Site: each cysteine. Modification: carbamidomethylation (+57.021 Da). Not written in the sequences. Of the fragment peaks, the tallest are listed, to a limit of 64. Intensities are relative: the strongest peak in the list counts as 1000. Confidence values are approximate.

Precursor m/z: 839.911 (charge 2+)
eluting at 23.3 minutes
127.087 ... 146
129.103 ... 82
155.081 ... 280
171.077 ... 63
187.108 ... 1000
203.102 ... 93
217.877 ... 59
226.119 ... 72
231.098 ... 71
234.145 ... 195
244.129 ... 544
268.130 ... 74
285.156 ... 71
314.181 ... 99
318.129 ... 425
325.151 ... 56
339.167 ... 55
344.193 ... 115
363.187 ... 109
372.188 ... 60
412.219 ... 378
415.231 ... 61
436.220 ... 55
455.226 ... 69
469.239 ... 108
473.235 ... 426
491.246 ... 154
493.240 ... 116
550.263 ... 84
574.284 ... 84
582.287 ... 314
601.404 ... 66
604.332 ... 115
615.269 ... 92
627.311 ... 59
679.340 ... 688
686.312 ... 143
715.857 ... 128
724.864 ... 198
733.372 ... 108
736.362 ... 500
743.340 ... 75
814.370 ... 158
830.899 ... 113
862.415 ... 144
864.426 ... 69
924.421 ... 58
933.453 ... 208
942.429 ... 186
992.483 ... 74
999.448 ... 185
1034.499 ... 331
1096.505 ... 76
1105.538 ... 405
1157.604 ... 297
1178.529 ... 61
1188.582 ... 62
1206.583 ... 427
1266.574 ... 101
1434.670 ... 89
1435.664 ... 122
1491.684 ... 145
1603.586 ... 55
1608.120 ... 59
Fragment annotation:
| m/z | ion |
|---|---|
| 234.145 | y2 |
| 363.187 | y3 |
| 491.246 | y4 |
| 604.332 | y5 |
| 733.372 | y6 |
| 862.415 | y7 |
| 933.453 | y8 |
| 1034.499 | y9 |
| 1105.538 | y10 |
| 1206.583 | y11 |
| 724.864 | y12++ |
| 231.098 | b2 |
| 473.235 | b3 |
| 574.284 | b4 |
| 1188.582 | b10 |
| 129.103 | y1-H2O |
| 715.857 | y12-H2O++ |
| 455.226 | b3-H2O |
| 627.311 | b5-H2O |
| 203.102 | a2 |
| 830.899 | p-H2O++ |
| 226.119 | internal ATA-H2O |
| 244.129 | internal ATA |
| 415.231 | internal K[GG]TA |
Candidates: {"TEK[GG]TATAEEIQESK": "99%"}
Formula: C68H115N19O30 | Calculated mass: 1677.8057 Da | Bond coverage: 11 of 13 | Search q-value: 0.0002 | Protein match: Permease of the major facilitator superfamily (A0A0F7SV39) | Location: 19-32 | Order taken from the database: T1-E2, S13-K14

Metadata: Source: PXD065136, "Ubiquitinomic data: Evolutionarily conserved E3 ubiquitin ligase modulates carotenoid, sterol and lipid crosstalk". Taxonomy: Phaffia rhodozyma. Conditions of this sample: strain: CBS 6938; material: cells; time: 12 h culture; extract: K-ε-GG ubiquitin remnant peptide enrichment. Proteins were subjected to digestion with trypsin. Instrument: Q Exactive HF-X, HCD.